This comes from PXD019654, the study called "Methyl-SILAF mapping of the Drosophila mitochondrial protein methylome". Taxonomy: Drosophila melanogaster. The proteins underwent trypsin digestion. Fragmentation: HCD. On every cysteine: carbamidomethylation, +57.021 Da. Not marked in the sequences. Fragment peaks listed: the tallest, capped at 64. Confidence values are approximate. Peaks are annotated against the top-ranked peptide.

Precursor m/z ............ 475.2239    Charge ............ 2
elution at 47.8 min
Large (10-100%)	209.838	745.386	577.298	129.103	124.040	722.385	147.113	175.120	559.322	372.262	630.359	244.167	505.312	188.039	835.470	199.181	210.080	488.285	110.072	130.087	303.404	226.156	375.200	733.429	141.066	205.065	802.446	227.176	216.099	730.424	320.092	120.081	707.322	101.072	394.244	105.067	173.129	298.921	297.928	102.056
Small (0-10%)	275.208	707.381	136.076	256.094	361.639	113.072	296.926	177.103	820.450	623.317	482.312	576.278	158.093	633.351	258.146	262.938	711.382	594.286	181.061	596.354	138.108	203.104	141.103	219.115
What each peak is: y1 +R (175.12); y3 +AE (375.20); y4 +L (488.29); y5 +A (559.32); y6 +A (630.36); y7 +D (745.39); b2 +GM[Oxidation] (205.07); b3 +D (320.09); y1-NH3 (158.09); b2-CH4SO (141.07); b3-CH4SO (256.09); E immonium (102.06)
Ranked matches:
1) GM[Oxidation]DAALAER (confidence 90%)
Monoisotopic mass: 948.4335 Da; Mass error: -0.2 ppm; Share of listed intensity explained: 24%; Residues the ladder does not order: G1-M2, A7-E8